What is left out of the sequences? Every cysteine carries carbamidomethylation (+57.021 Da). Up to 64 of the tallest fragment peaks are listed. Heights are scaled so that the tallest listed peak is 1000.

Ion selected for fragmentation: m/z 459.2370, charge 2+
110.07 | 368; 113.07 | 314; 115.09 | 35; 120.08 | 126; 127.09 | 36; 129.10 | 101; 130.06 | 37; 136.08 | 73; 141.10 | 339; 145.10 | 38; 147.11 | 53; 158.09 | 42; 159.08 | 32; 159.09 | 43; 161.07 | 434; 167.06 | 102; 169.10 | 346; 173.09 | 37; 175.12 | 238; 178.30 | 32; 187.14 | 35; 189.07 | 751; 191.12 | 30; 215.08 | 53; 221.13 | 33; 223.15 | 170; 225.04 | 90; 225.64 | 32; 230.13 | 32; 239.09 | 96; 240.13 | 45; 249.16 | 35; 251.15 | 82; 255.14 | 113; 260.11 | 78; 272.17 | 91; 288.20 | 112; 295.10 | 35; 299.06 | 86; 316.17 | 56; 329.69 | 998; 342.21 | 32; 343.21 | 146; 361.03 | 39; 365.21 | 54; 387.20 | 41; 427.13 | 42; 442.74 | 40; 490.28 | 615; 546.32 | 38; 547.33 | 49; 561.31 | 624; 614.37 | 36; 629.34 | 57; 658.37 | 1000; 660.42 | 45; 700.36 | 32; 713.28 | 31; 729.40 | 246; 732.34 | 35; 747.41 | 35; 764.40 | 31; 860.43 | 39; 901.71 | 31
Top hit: GMAPAFAPR
Reliability: 99%
Could also be: nothing close
Formula: C41H64N12O10S; Monoisotopic mass: 916.4589 Da; Bond coverage: 7 of 8; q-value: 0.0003
Explained peaks: 120.08 is imm. F, 141.10 is internal AP-28, 158.09 is y1-17, 161.07 is a2, 169.10 is internal AP, 175.12 is y1, 189.07 is b2, 240.13 is internal APA, 255.14 is y2-17, 260.11 is b3, 272.17 is y2, 316.17 is internal PAF, 329.69 is y6(2+), 343.21 is y3, 365.21 is y7(2+), 387.20 is internal APAF, 490.28 is y4, 561.31 is y5, 658.37 is y6, 729.40 is y7

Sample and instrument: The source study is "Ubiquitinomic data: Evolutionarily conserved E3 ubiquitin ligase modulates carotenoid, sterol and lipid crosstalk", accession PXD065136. Sample species: Phaffia rhodozyma. Recorded for this sample: strain: CBS 6938; material: cells; time: 12 h culture; extract: K-ε-GG ubiquitin remnant peptide enrichment. The proteins were cleaved with trypsin. The peptide ions were fragmented by HCD; the mass spectrometer was Q Exactive HF-X.